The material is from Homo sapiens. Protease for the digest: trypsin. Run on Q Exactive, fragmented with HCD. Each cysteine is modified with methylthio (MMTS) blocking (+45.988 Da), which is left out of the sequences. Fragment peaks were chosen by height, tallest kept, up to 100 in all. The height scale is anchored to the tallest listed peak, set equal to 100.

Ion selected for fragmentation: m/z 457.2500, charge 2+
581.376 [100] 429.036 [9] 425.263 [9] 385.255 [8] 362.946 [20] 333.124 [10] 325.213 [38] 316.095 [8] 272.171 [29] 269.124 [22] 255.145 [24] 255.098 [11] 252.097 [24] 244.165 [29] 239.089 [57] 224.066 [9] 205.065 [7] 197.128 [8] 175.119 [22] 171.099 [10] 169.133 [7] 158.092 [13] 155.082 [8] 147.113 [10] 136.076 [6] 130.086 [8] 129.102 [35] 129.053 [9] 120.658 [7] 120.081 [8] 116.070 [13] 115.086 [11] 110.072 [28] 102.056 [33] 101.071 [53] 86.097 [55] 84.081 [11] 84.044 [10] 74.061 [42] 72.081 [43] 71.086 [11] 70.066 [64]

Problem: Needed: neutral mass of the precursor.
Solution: 912.485 Da, the result of (m/z minus 1.00728) times 2.

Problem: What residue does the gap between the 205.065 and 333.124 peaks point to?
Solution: Subtraction gives 128.059, which matches the residue mass of glutamine (Q) (128.059).

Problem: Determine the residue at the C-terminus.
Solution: Arginine, written R.

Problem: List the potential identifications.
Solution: M[+15.9949]GQPVLPR
How sure: 99%
Other candidates: none

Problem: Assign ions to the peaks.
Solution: [(70.07, "immonium P"), (72.08, "immonium V"), (84.04, "immonium Q-NH3"), (86.10, "immonium L/I"), (101.07, "immonium Q"), (158.09, "y1-NH3"), (169.13, "PV-CO internal"), (175.12, "y1"), (197.13, "PV internal"), (205.07, "b2"), (255.15, "y2-NH3"), (269.12, "b3-CH4SO"), (272.17, "y2"), (316.10, "b3-NH3"), (333.12, "b3"), (385.26, "y3"), (581.38, "y5")]

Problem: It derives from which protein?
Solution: PHD finger protein 3 (PHF3, Q92576), residues 859 to 866.

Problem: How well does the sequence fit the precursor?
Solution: Taking 457.2498 as the calculated m/z, the error equals +0.4 ppm.

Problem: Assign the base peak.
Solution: Assignment for m/z 581.376: y5, i.e. the last 5 residues (PVLPR), charge 1+.